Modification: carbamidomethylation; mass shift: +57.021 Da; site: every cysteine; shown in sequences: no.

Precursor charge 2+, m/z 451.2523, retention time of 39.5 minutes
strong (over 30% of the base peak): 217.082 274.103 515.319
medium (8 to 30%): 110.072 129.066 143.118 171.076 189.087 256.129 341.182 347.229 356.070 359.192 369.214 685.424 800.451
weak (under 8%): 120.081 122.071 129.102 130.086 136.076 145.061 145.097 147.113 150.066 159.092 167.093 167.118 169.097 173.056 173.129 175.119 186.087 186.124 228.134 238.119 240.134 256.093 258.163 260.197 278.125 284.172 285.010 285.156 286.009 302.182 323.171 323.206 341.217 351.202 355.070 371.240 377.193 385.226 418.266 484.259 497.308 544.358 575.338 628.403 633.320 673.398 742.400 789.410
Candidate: TDGIPASLK [99%]
Calculated mass: 900.4916 Da; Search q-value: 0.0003; Protein's organism: Phaffia rhodozyma; Observed mass: 900.490 Da; Residues the ladder does not order: none
Assignments: 147.113 y1, 260.197 y2, 347.229 y3, 418.266 y4, 515.319 y5, 258.163 y5²⁺, 628.403 y6, 685.424 y7, 800.451 y8, 217.082 b2, 274.103 b3, 129.102 y1-H2O, 130.086 y1-NH3, 497.308 y5-H2O, 256.093 b3-H2O, 189.087 a2, 145.061 int. DG-CO, 169.097 int. PA, 173.056 int. DG, 238.119 int. PAS-H2O, 256.129 int. PAS, 369.214 int. IPAS

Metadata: The sample is from Phaffia rhodozyma. Proteins were extracted from 12 h cultures in urea buffer, alkylated with iodoacetamide, digested with trypsin and desalted on C18. K-ε-GG peptides were enriched by antibody. Analysis used nanoLC C18 on a Q Exactive HF-X in positive mode, DDA top20 with HCD. Sample details: strain: CBS 6938; material: cells; time: 12 h culture; extract: K-ε-GG ubiquitin remnant peptide enrichment. Protease: trypsin. For these measurements the instrument was Q Exactive HF-X and fragmentation was done by HCD.